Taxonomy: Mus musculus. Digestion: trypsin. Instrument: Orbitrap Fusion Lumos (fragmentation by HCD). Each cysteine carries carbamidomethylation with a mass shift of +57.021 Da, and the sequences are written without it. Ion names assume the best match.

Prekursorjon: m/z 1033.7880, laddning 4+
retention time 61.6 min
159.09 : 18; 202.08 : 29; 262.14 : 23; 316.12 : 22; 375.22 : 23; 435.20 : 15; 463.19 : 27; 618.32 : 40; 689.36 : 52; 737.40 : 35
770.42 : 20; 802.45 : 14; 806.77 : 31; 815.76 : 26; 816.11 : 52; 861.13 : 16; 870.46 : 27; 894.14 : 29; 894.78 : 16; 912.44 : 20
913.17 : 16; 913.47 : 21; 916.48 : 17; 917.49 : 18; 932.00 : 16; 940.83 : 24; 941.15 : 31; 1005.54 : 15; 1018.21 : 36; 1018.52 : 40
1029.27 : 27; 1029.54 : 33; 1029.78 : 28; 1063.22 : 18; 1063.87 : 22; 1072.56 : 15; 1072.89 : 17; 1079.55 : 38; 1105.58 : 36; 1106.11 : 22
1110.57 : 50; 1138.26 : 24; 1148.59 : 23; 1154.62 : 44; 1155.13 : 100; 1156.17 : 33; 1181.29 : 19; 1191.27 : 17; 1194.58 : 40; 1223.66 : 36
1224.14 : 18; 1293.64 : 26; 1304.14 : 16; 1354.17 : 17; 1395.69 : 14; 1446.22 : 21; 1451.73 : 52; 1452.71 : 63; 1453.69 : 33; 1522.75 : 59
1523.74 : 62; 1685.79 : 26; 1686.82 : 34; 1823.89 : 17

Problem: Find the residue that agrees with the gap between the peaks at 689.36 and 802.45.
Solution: The observed gap, 113.09, agrees with the residue mass of leucine or isoleucine (L/I), 113.08.

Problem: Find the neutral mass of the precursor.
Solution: Result 4131.123 Da; calc: (m/z − 1.00728) × 4.

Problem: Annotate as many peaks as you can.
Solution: 159.09 [imm(W)], 202.08 [b2], 262.14 [y2], 316.12 [b3], 375.22 [y3], 435.20 [a4], 463.19 [b4], 618.32 [y5], 689.36 [y6], 802.45 [y7], 913.47 [b25+++], 916.48 [y8], 917.49 [y8 iso1], 1018.52 [b28+++], 1029.27 [precursor-H2O++++], 1029.54 [precursor-NH3++++], 1029.78 [precursor-NH3++++ iso1], 1072.89 [b29+++], 1079.55 [y9], 1148.59 [b31+++], 1181.29 [y32+++], 1191.27 [b33+++], 1194.58 [y10], 1224.14 [b22++], 1293.64 [y11], 1451.73 [y13], 1522.75 [y14], 1685.79 [y15]

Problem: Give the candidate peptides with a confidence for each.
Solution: SNNFQKPKPTKGKAEAHFSLVHYAGTVDYNIAGWLDK (90%)

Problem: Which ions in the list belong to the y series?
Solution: y2, y3, y5, y6, y7, y8, y9, y10, y11, y13, y14, y15 and y32.